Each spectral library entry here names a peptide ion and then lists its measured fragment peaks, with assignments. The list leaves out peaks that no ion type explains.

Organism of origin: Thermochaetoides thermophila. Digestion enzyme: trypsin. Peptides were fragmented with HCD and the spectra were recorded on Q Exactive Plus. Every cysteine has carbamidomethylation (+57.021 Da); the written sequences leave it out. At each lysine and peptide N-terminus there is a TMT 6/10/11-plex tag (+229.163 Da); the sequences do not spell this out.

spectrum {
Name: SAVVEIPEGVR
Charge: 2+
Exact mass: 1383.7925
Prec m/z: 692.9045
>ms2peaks
Mz=158.092 height=0.139 id=y1-17
Mz=175.118 height=0.687 id=y1
Mz=230.169 height=1.000 id=whole tag
Mz=317.202 height=0.122 id=b1
Mz=331.207 height=0.201 id=y3
Mz=388.237 height=0.161 id=b2
Mz=487.307 height=0.198 id=b3
Mz=540.275 height=0.125 id=y5-17
Mz=557.305 height=0.127 id=y5
Mz=586.377 height=0.109 id=b4
Mz=670.386 height=0.240 id=y6
Mz=683.891 height=0.107 id=precursor-18^2+
Mz=715.418 height=0.571 id=b5
Mz=799.427 height=0.110 id=y7
Mz=828.504 height=0.346 id=b6
Mz=898.498 height=0.165 id=y8
Mz=997.565 height=0.125 id=y9
Mz=1068.614 height=0.132 id=y10
}
Certainty: firm